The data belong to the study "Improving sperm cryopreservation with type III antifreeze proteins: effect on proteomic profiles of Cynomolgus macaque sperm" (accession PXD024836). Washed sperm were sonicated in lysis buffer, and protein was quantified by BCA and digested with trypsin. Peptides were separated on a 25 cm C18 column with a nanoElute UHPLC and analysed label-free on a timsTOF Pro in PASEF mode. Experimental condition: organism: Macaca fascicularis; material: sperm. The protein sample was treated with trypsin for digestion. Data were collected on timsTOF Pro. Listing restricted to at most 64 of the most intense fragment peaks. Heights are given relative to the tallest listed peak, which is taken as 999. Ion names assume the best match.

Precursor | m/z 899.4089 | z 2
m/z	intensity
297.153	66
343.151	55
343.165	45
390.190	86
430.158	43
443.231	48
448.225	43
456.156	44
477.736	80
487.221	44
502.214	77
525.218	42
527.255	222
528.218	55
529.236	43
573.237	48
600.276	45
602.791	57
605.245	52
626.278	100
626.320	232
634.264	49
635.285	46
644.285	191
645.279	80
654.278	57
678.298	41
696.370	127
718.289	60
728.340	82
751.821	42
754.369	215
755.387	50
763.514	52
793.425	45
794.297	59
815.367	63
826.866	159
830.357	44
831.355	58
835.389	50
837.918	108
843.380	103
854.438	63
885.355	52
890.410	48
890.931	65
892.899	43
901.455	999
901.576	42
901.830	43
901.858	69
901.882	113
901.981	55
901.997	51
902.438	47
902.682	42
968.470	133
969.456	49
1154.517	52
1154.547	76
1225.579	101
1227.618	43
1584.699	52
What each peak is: {"390.190": "y3", "527.255": "y4", "626.320": "y5", "754.369": "y6", "968.470": "y8", "1154.547": "y9", "1225.579": "y10", "728.340": "y12(2+)", "343.165": "b4", "573.237": "b6", "644.285": "b7", "830.357": "b8", "626.278": "b7-H2O", "1154.517": "b11-H2O", "890.410": "precursor-H2O(2+)", "529.236": "int. WDVQ"}
Likeliest peptide: IGGDTEAWDVQVHDQK
Confidence: probable, 90%
PTMs: none | Formula: C77H116N22O28 | Calculated monoisotopic mass: 1796.8329 Da | Share of listed intensity explained: 31% | Bonds covered: 8 of 15 | Precursor neutral mass: 1796.803 Da | Cleavage: one end was not made by the enzyme | Residues whose order the peaks leave open: I1-D4, T5-E6, D9-V10, D14-K16